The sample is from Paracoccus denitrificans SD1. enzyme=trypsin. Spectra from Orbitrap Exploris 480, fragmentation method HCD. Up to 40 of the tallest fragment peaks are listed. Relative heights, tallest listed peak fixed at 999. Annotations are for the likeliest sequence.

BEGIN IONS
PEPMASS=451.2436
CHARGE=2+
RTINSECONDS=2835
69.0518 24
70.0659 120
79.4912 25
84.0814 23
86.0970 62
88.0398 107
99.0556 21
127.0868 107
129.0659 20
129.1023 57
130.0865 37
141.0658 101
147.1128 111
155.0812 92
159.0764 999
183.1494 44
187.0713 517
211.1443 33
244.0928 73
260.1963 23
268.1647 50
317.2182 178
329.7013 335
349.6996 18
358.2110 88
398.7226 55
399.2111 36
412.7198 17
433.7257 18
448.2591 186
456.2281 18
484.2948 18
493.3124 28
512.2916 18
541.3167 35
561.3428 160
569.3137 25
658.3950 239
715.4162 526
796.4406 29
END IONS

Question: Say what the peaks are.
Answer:
70.0659: immonium P
84.0814: immonium K-NH3
86.0970: immonium L/I
88.0398: a1
127.0868: internal GP-CO
129.0659: internal AG
129.1023: y1-H2O
130.0865: y1-NH3
147.1128: y1
155.0812: internal GP
159.0764: a2
183.1494: internal PL-CO
187.0713: b2
211.1443: internal PL
244.0928: b3
260.1963: y2
268.1647: internal GPL
317.2182: y3
329.7013: y6++
349.6996: y7-NH3++
358.2110: y7++
448.2591: y4
512.2916: internal PLMGL
561.3428: y5
658.3950: y6
715.4162: y7

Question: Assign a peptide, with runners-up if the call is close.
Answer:
#1 DAGPLMGLK - almost certain